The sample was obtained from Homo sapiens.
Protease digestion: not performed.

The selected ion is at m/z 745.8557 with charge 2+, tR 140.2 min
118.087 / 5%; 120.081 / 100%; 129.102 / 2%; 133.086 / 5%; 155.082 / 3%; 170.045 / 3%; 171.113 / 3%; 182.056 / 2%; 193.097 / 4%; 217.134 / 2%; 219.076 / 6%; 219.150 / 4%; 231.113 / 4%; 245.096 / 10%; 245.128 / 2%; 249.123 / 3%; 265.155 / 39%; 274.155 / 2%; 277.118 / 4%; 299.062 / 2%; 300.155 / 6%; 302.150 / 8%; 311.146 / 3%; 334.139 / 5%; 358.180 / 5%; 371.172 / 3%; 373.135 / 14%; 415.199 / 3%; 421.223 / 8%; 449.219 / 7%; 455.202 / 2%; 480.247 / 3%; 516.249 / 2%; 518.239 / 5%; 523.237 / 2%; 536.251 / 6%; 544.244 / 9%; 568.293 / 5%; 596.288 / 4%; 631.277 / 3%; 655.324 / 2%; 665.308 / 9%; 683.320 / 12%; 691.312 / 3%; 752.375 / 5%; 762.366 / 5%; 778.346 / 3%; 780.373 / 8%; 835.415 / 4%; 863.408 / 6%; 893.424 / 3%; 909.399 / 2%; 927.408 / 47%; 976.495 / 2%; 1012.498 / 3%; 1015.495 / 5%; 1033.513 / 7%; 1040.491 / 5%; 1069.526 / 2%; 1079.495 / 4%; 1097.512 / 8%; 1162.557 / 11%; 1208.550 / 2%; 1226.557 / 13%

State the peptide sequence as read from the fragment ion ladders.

A neutral mass of 1489.697 Da follows from the precursor at m/z 745.8557 with charge 2+.

The b series goes from the N-terminus, and its starting value is a proton (1.007):
b2 245.128: +244.121 = a mass that would fit F + P, or L/I + M
b3 302.150: +57.022 = G
b4 449.219: +147.069 = F
b5 596.288: +147.069 = F
b6 683.320: +87.032 = S
b7 780.373: +97.053 = P
b8 927.408: +147.035 = M(+15.99)
b9 1040.491: +113.083 = L/I
b10 1097.512: +57.021 = G
b11 1226.557: +129.045 = E
Subtracting water and the last b ion from MH+: 246.14 = a mass that would fit F + V

These singly charged ions give only part of the sequence: (244.121 Da)GFFSPM(+15.99)LGE(246.14 Da). L stands for leucine or isoleucine, which have the same mass.

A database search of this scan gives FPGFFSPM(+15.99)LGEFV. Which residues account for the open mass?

FP weighs 244.121, for the gap of 244.121.
FV weighs 246.137, for the gap of 246.14.
Whole peptide: calculated 1489.695 Da, measured 1489.697.

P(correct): 98%
Assigned peaks: 118.09 -> y1, 120.08 -> imm(F), 155.08 -> internal-PG, 171.11 -> internal-LG, 217.13 -> a2, 245.10 -> internal-PM(+15.99), 245.13 -> b2, 249.12 -> internal-EF-CO, 265.16 -> y2, 274.16 -> a3, 277.12 -> internal-EF, 300.16 -> internal-LGE, 302.15 -> b3, 334.14 -> internal-GEF, 358.18 -> internal-PM(+15.99)L, 415.20 -> internal-PM(+15.99)LG, 421.22 -> a4, 449.22 -> b4, 536.25 -> internal-PGFFS, 544.24 -> internal-PM(+15.99)LGE, 568.29 -> a5, 596.29 -> b5, 655.32 -> a6, 665.31 -> b6-H2O, 683.32 -> b6, 691.31 -> internal-PM(+15.99)LGEF, 752.38 -> a7, 762.37 -> b7-H2O, 780.37 -> b7, 863.41 -> b8-CH4SO, 909.40 -> b8-H2O, 927.41 -> b8, 976.50 -> b9-CH4SO, 1012.50 -> a9, 1033.51 -> b10-CH4SO, 1040.49 -> b9, 1079.50 -> b10-H2O, 1097.51 -> b10, 1162.56 -> b11-CH4SO, 1208.55 -> b11-H2O, 1226.56 -> b11